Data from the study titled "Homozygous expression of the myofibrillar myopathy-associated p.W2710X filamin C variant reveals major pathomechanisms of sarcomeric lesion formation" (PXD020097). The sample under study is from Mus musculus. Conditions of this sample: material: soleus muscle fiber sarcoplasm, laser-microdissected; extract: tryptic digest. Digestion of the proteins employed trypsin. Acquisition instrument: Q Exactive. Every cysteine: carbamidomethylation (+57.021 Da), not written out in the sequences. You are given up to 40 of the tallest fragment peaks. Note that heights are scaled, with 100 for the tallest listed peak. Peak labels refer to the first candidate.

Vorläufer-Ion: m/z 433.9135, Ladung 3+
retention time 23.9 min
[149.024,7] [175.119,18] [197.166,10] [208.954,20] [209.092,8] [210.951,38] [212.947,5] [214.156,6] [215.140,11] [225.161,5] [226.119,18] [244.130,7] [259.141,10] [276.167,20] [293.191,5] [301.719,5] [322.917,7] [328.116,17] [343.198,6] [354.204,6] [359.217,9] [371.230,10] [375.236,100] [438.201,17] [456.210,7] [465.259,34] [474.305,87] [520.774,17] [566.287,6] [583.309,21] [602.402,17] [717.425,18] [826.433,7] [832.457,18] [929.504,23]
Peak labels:
y1 +R	175.119
y2 +T	276.167
y3 +V	375.236
y4 +V	474.305
y5 +K	602.402
y6 +D	717.425
y6 2+	359.217
y7 +N[Deamidated]	832.457
y8 +P	929.504
y8 2+	465.259
b3 +KLE	371.230
b5 +PN[Deamidated]	583.309
b7 +DK	826.433
y2-NH3	259.141
y5-NH3 2+	293.191
y9-H2O 2+	520.774
b2-NH3	225.161
b3-NH3	354.204
b5-NH3	566.287
int DK	244.130
int PN[Deamidated]D	328.116
int DKV	343.198
int PN[Deamidated]DK	456.210
Top candidate: KLEPN[Deamidated]DKVVTR
Confidence in the match: 99%
Modifications: deamidation on N5; Formula: C56H98N16O19; Theoretical neutral mass: 1298.7194 Da; Bonds covered: 8 of 10; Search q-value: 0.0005; Precursor neutral mass: 1298.719 Da